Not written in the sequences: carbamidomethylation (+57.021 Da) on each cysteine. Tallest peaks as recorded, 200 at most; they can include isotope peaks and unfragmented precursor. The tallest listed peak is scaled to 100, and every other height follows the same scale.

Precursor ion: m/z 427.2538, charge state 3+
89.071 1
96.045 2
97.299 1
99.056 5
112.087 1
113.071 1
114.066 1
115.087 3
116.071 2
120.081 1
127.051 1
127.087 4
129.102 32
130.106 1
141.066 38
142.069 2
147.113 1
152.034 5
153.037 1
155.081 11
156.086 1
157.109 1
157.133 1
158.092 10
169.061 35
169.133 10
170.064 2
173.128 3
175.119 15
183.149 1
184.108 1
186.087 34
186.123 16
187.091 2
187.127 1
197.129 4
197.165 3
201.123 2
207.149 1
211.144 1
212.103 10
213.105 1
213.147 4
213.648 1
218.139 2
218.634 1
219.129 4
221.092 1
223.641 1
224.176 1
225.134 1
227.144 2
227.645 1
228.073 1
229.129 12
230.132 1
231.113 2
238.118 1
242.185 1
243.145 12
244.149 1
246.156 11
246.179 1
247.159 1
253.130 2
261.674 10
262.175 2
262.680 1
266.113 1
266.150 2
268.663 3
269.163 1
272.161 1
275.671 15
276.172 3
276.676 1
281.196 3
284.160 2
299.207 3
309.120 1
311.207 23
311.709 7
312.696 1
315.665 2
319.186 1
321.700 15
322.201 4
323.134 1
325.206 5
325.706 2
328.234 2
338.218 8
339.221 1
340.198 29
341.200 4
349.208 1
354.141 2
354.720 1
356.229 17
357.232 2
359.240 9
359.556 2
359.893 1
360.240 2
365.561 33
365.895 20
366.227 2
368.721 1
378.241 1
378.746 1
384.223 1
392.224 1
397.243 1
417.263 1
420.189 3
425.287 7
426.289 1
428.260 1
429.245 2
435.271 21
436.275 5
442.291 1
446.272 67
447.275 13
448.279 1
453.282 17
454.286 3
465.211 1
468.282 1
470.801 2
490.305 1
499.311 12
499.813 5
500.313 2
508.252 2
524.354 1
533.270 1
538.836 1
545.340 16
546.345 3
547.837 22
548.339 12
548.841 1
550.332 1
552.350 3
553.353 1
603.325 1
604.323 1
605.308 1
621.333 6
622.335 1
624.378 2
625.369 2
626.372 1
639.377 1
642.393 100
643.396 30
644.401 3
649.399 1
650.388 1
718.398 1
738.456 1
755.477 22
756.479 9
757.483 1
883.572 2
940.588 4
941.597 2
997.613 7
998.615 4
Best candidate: ANPGGKLPVSIAR
Conf.: secure, 99%
Elemental formula: C56H98N18O16
Calculated mass: 1278.7408 Da
Explained intensity: 73%
Cleavages seen: 11 of 12
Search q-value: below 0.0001
Protein match: beta-glucosidase (CCNA_03149, A0A0H3CBJ4)
Location: 641-653
Organism: Caulobacter vibrioides
Neutral mass: 1278.740 Da
Order not shown by the fragments: A1-N2
Fragment annotation:
| m/z | ion |
|---|---|
| 112.087 | Imm-R-NH3 |
| 127.087 | internal PG-CO |
| 155.081 | internal PG |
| 156.086 | internal PG iso1 |
| 157.109 | y(1)-H2O |
| 158.092 | a(2) |
| 169.061 | b(2)-NH3 |
| 169.133 | internal PV-CO |
| 170.064 | b(2)-NH3 iso1 |
| 173.128 | internal SI-CO |
| 175.119 | y(1) |
| 183.149 | internal LP-CO |
| 184.108 | internal NP-CO |
| 186.087 | b(2) |
| 186.123 | internal GK |
| 187.091 | b(2) iso1 |
| 187.127 | internal GK iso1 |
| 197.129 | internal PV |
| 201.123 | internal SI |
| 211.144 | internal LP |
| 212.103 | internal NP |
| 213.105 | internal NP iso1 |
| 223.641 | y(4)²⁺ |
| 229.129 | y(2)-NH3 |
| 230.132 | y(2)-NH3 iso1 |
| 242.185 | internal KL |
| 243.145 | internal GGK |
| 244.149 | internal GGK iso1 |
| 246.156 | y(2) |
| 247.159 | y(2) iso1 |
| 266.113 | b(3)-NH3 |
| 266.150 | internal PVS-H2O |
| 272.161 | internal SIA |
| 284.160 | internal PVS |
| 299.207 | internal GKL |
| 312.696 | y(6)-H2O²⁺ |
| 321.700 | y(6)²⁺ |
| 322.201 | y(6)²⁺ iso1 |
| 323.134 | b(4)-NH3 |
| 340.198 | internal PGGK |
| 341.200 | internal PGGK iso1 |
| 356.229 | internal GGKL |
| 357.232 | internal GGKL iso1 |
| 359.240 | y(3) |
| 360.240 | y(3) iso1 |
| 365.561 | y(11)³⁺ |
| 365.895 | y(11)³⁺ iso1 |
| 366.227 | y(11)³⁺ iso2 |
| 378.241 | y(7)²⁺ |
| 378.746 | y(7)²⁺ iso1 |
| 397.243 | internal LPVS |
| 428.260 | y(4)-H2O |
| 429.245 | y(4)-NH3 |
| 442.291 | y(8)²⁺ |
| 446.272 | y(4) |
| 447.275 | y(4) iso1 |
| 448.279 | y(4) iso2 |
| 453.282 | internal PGGKL |
| 454.286 | internal PGGKL iso1 |
| 468.282 | internal PVSIA |
| 470.801 | y(9)²⁺ |
| 490.305 | y(10)-H2O²⁺ |
| 499.311 | y(10)²⁺ |
| 499.813 | y(10)²⁺ iso1 |
| 500.313 | y(10)²⁺ iso2 |
| 508.252 | b(6)-NH3 |
| 538.836 | y(11)-H2O²⁺ |
| 545.340 | y(5) |
| 546.345 | y(5) iso1 |
| 547.837 | y(11)²⁺ |
| 548.339 | y(11)²⁺ iso1 |
| 548.841 | y(11)²⁺ iso2 |
| 550.332 | internal PGGKLP |
| 621.333 | b(7)-NH3 |
| 622.335 | b(7)-NH3 iso1 |
| 624.378 | y(6)-H2O |
| 625.369 | y(6)-NH3 |
| 626.372 | y(6)-NH3 iso1 |
| 642.393 | y(6) |
| 643.396 | y(6) iso1 |
| 644.401 | y(6) iso2 |
| 738.456 | y(7)-NH3 |
| 755.477 | y(7) |
| 756.479 | y(7) iso1 |
| 757.483 | y(7) iso2 |
| 883.572 | y(8) |
| 940.588 | y(9) |
| 941.597 | y(9) iso1 |
| 997.613 | y(10) |
| 998.615 | y(10) iso1 |

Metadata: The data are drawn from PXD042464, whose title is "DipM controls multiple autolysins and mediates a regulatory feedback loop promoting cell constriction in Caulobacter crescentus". organism=Caulobacter vibrioides. Experimental condition: strain: NA1000 derivative; material: cells; extract: anti-FLAG co-immunoprecipitation after formaldehyde crosslinking. Enzyme used for proteolysis: trypsin. Instrument: Q Exactive Plus, HCD.